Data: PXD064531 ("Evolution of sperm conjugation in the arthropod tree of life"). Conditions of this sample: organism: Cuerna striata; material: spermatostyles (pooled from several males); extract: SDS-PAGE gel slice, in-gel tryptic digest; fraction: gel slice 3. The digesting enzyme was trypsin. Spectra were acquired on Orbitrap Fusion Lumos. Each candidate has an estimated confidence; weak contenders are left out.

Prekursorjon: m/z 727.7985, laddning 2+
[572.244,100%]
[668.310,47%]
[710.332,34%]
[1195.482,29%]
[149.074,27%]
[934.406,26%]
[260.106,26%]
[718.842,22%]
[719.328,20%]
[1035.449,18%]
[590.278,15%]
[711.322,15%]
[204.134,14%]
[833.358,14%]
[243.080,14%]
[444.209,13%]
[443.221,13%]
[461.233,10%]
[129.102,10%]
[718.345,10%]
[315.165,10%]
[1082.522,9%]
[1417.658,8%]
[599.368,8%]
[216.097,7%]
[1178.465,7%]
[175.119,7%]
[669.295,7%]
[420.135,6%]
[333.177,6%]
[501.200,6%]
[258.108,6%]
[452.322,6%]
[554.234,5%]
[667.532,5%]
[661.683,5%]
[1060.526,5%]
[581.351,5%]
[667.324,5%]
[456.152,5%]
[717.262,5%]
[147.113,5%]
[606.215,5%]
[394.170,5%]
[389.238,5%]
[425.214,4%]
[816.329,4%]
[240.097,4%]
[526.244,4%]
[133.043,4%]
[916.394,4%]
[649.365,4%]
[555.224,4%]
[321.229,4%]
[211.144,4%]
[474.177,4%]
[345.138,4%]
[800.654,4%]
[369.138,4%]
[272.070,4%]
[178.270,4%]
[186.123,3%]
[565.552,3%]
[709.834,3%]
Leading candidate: MQC[Carbamidomethyl]TTNEEQEGK (confidence 99%)
Modifications: carbamidomethylation on C3; Formula: C55H91N17O25S2; Calculated mass: 1453.5813 Da; Error: +0.8 ppm; Backbone bonds with an ion: 10 of 11; Neutral mass: 1453.582 Da; Residues the ladder does not order: M1-Q2
Identified fragments: 1195.482: y(10)+ | 934.406: y(8)+ | 260.106: b(2)+ | 719.328: y(6)+ | 1035.449: y(9)+ | 590.278: y(5)+ | 204.134: y(2)+ | 833.358: y(7)+ | 243.080: b(2)-NH3+ | 444.209: y(4)-NH3+ | 443.221: y(4)-H2O+ | 461.233: y(4)+ | 129.102: y(1)-H2O+ | 315.165: y(3)-H2O+ | 1178.465: y(10)-NH3+ | 420.135: b(3)+ | 333.177: y(3)+ | 147.113: y(1)+ | 816.329: y(7)-NH3+ | 133.043: C(cam) immonium | 916.394: y(8)-H2O+ | 345.138: internal TNE | 186.123: y(2)-H2O+